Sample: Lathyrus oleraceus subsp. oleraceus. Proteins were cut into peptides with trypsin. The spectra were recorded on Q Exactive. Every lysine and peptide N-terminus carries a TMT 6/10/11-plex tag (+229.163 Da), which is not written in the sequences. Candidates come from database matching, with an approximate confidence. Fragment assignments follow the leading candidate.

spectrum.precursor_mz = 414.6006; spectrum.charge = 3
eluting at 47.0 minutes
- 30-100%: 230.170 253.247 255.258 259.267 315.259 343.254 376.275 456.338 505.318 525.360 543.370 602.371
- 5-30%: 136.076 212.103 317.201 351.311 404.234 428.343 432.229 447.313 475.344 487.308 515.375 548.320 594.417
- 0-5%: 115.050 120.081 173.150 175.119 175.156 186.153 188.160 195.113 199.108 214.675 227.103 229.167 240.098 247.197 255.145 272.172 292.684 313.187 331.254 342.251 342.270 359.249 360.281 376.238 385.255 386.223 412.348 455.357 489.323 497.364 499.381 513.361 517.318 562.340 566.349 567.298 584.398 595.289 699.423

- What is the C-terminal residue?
  That is lysine (K).

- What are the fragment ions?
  [(376.275, "y1 +K"), (505.318, "y2 +E"), (602.371, "y3 +P"), (699.423, "y4 +P"), (343.254, "b1 +I"), (456.338, "b2 +I"), (543.370, "b3 +S"), (359.249, "y1-NH3"), (487.308, "y2-H2O"), (292.684, "y3-H2O^2+"), (525.360, "b3-H2O"), (315.259, "a1"), (428.343, "a2"), (515.375, "a3"), (195.113, "int PP"), (199.108, "int PE-CO"), (227.103, "int PE"), (230.170, "cleaved tag")]

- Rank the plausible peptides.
  IISPPEK
Confidence: very strong
Alternatives: none in contention

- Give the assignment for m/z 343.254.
  m/z 343.254 is due to b1, that is, the first residue (I), charge 1+.